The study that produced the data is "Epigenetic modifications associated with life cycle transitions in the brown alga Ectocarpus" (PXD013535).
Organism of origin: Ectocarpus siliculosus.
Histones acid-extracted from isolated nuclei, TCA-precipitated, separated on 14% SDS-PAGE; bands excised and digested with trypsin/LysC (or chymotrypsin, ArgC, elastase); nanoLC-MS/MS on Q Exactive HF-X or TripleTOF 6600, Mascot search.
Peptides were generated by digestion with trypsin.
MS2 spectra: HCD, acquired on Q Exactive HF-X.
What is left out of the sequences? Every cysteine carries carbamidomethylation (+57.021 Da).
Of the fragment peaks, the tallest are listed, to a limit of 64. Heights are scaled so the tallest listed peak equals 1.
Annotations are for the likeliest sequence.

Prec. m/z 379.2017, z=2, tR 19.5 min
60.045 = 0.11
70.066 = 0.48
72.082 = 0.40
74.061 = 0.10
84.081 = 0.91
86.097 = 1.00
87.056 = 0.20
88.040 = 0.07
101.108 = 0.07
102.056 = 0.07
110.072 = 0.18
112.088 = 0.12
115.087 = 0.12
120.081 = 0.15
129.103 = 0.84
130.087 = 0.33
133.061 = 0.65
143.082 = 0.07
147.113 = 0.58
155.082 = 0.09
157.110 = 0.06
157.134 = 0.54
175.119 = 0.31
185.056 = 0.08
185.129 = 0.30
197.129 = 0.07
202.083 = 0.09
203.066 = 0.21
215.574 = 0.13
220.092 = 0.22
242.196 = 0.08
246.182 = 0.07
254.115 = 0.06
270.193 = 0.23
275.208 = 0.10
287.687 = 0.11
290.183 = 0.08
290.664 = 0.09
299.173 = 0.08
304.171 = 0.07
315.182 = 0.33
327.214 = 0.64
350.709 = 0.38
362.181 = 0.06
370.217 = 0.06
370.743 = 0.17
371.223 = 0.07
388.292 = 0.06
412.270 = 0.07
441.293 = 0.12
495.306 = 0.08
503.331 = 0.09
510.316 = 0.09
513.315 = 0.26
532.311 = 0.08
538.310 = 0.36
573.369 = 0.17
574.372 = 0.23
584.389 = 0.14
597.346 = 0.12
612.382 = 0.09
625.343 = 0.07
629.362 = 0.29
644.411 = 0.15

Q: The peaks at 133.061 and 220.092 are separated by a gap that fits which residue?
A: The separation is 87.031, consistent with serine (S) at residue mass 87.032.

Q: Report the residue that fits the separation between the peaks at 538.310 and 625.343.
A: Observed difference: 87.033. Matching residue: serine (S). Residue mass: 87.032.

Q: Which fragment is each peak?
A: 133.061: y1, 220.092: y2, 270.193: b2, 327.214: b3, 538.310: b5, 625.343: b6, 202.083: y2-H2O, 203.066: y2-NH3, 304.171: b6-H2O++, 242.196: a2, 510.316: a5, 597.346: a6, 60.045: S immonium, 70.066: P immonium, 86.097: L/I immonium, 87.056: N immonium, 112.088: R-NH3 immonium

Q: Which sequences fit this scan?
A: RLGPNSN
Reliability: strong

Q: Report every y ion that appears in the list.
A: y1 and y2.